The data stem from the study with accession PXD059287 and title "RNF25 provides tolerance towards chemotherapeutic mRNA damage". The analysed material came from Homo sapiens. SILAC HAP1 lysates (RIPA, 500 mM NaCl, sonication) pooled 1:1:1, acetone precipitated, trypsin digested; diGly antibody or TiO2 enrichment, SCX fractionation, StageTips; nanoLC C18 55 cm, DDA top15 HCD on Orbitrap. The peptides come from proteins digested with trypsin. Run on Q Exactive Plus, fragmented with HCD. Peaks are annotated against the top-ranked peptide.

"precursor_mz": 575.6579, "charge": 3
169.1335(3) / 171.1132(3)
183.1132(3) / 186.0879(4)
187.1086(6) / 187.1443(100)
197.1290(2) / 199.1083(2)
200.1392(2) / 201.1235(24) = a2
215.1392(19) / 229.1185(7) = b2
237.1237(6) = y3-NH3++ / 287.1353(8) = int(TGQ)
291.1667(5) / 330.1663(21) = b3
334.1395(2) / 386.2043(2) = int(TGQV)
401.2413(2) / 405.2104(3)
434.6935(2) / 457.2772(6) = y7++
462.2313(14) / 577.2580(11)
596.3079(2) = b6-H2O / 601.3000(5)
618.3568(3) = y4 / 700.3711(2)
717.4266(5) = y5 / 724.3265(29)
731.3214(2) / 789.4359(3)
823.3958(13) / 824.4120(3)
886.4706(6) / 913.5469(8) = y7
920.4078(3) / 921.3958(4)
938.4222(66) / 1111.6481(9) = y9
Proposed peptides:
#1 DLTGQVPTPVVKQTK(gg), probability 50%
#2 DLTGQVPTPVVK(gg)QTK, probability 40%
Too few site-determining ions to place the modification firmly.
Source protein: Microtubule-associated protein 1B (MAP1B, P46821); Protein's organism: Homo sapiens; Measured neutral mass: 1723.952 Da